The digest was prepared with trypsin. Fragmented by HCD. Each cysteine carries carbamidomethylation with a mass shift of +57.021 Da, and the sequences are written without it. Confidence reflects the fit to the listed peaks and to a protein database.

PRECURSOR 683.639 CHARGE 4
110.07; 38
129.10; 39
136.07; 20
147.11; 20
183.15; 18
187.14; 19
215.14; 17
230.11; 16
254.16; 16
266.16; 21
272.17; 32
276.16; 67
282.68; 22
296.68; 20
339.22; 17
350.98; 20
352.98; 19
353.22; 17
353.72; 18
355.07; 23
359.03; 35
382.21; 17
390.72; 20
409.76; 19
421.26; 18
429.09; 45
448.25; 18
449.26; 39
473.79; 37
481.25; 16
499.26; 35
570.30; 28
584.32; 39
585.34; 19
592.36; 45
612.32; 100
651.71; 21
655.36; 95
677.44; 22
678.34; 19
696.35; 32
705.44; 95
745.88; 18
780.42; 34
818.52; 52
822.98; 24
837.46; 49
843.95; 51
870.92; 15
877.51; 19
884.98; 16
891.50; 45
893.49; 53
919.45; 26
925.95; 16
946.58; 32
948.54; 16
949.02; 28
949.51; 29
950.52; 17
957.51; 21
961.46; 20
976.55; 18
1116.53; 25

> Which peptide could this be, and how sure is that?
PRQPLLLQVSVQREHLGPLASGAHK
Match confidence: firm

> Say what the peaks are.
  147.11 y_1
  499.26 y_5
  570.30 y_6
  780.42 y_8
  390.72 y_8^2
  837.46 y_9
  950.52 y_10
  843.95 y_16^2
  893.49 y_17^2
  957.51 y_18^2
  254.16 b_2
  382.21 b_3
  592.36 b_5
  296.68 b_5^2
  705.44 b_6
  353.22 b_6^2
  818.52 b_7
  409.76 b_7^2
  946.58 b_8
  473.79 b_8^2
  822.98 b_14^2
  891.50 b_15^2
  976.55 b_17^2
  129.10 y_1-H2O
  266.16 y_2-H2O
  481.25 y_5-H2O
  884.98 y_17-NH3^2
  677.44 a_6
  110.07 H immonium

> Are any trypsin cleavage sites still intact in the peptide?
2 left uncut: after R2 and R13.

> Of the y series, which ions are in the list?
y1, y5, y6, y8, y9, y10, y16, y17 and y18.